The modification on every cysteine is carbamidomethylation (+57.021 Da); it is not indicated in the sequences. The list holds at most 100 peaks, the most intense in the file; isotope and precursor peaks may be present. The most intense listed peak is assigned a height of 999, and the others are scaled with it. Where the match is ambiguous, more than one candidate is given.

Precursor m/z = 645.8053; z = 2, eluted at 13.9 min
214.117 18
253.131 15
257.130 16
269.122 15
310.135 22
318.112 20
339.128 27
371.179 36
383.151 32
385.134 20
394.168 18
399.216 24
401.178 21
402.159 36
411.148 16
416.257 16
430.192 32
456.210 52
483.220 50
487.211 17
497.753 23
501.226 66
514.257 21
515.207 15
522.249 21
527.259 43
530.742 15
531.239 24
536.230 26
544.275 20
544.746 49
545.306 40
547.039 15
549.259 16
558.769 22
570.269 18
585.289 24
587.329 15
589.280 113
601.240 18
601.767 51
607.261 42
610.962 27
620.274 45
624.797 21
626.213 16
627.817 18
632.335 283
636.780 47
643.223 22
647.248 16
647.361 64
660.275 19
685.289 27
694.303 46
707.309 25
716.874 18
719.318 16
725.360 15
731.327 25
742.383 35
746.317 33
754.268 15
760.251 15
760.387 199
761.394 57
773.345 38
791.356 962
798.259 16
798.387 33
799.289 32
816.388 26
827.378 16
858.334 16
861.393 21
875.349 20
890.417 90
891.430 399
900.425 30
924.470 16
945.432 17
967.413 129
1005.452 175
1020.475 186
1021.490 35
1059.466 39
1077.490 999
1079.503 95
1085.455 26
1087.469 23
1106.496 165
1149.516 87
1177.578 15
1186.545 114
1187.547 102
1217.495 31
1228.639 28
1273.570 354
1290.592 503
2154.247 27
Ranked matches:
1. NVGEMQSEQLR	0.99
Modified residues: none
Elemental formula: C51H87N17O20S
Explained intensity: 34%
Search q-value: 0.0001
Taxon: Periconia digitata
Neutral mass: 1289.596 Da
Order not fixed by the main ion series: N1-V2, Q9-R11
Annotated peaks:
mz,ion
416.26,y3
545.31,y4
632.34,y5
760.39,y6
891.43,y7
1020.48,y8
1077.49,y9
214.12,b2
746.32,b7
875.35,b8
742.38,y6-18
1059.47,y9-18
530.74,y9-17^2
253.13,b3-18
383.15,b4-17
858.33,b8-17
318.11,GEM internal
761.39,y6 isotope

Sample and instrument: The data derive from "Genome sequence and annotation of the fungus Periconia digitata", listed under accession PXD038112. organism=Periconia digitata. Sample details: strain: Y3 (CNCM I-4278); material: mycelium. Proteolysis: trypsin. MS instrument: timsTOF Pro.